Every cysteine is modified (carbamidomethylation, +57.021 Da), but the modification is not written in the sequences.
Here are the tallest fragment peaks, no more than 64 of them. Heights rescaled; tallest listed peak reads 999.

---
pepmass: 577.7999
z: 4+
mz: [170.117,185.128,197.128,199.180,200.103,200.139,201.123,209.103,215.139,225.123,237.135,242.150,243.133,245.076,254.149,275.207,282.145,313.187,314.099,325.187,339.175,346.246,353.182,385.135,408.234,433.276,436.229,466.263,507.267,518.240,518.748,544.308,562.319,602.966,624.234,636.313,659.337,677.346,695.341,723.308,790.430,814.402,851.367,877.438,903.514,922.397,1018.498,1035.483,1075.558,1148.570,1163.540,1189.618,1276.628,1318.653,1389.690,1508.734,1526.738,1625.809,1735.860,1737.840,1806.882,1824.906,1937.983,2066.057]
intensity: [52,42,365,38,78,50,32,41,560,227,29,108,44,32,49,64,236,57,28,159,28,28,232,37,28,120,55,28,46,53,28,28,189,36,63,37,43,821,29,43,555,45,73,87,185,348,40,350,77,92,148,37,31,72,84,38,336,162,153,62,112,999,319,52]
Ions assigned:
y2 +KK	275.21
y3 +A	346.25
y4 +S	433.28
y5 +E	562.32
y6 +D	677.35
y6^2	339.18
y7 +I	790.43
y8 +L	903.51
y10 +GD	1075.56
y11 +N	1189.62
y12 +E	1318.65
y13 +A	1389.69
y13^2	695.34
y14 +H	1526.74
y15 +V	1625.81
y16^2 +Q	877.44
y17 +A	1824.91
y18 +I	1937.98
y20 +GA	2066.06
b2 +EI	243.13
y5-18	544.31
y6-18	659.34
y14-18	1508.73
y16-18	1735.86
y17-18	1806.88
b2-18	225.12
b3-18	282.15
b4-18	353.18
b5-18	466.26
a2	215.14
int(AI)	185.13
int(AQ)	200.10
int(AK)	200.14
int(HA)	209.10
int(VH)	237.14
int(IGA)	242.15
int(DE)	245.08
int(IAQ)	313.19
int(AQVH)	436.23
Likeliest peptide: EIGAIAQVHAENGDLIDESAKK [99%]
Mods: none
Chemical formula: C98H162N28O36
Precursor mass error: -0.1 ppm
Cleavages seen: 17 of 21
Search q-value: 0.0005
Protein: dihydropyrimidinase (NEMVEDRAFT_v1g161336, A7RPQ7)
Protein's organism: Nematostella vectensis
Stretches of unproven order: E1-I2, G3-A4, G13-D14

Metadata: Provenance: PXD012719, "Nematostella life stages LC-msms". Biological source: Nematostella vectensis. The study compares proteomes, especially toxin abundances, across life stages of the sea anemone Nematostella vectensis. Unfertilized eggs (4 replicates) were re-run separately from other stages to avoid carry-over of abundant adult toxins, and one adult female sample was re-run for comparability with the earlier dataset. The proteins had been digested by trypsin. Instrument for these spectra: Q Exactive. These are deconvoluted peaks, so an ion of higher charge, the precursor included, can appear at its 1+ m/z.